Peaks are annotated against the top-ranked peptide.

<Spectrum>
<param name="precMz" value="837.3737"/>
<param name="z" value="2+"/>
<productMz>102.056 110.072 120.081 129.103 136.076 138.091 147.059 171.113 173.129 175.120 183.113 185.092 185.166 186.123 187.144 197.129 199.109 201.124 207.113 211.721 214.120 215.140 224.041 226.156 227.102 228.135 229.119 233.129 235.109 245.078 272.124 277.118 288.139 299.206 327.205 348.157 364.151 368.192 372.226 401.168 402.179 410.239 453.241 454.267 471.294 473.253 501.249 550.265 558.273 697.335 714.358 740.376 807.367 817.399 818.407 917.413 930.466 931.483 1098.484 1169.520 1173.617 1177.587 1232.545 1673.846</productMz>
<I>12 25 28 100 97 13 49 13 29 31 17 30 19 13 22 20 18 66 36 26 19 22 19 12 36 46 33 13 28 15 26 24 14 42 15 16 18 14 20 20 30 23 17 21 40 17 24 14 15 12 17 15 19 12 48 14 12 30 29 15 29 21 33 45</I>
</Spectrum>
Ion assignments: y1 175.120, y4 550.265, y7 807.367, y9 1098.484, y10 1169.520, b2 229.119, y8-H2O 917.413, a2 201.124, int(FEA) 348.157, int(EAY) 364.151, immonium E 102.056, immonium F 120.081, immonium Y 136.076
Assignment: DIFEAYQGEAPYDR, probability 90%
Mods: none | Formula: C75H104N18O26 | Error: -2.4 ppm | Cleavages seen: 6 of 13 | From protein: Uncharacterized aminotransferase YhxA (yhxA, P33189) | Location: 300-313 | Taxon: Bacillus subtilis | Order taken from the database: D1-I2, F3-E4, Y6-Q7, G8-A10, P11-D13

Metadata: Source species: Bacillus subtilis subsp. subtilis str. 168. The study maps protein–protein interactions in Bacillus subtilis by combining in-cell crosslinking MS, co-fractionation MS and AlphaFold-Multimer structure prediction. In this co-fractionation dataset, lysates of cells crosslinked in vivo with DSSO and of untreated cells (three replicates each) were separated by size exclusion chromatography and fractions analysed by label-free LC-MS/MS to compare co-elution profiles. Recorded for this sample: strain: 168. Proteolytic enzyme: trypsin. Acquired on Q Exactive.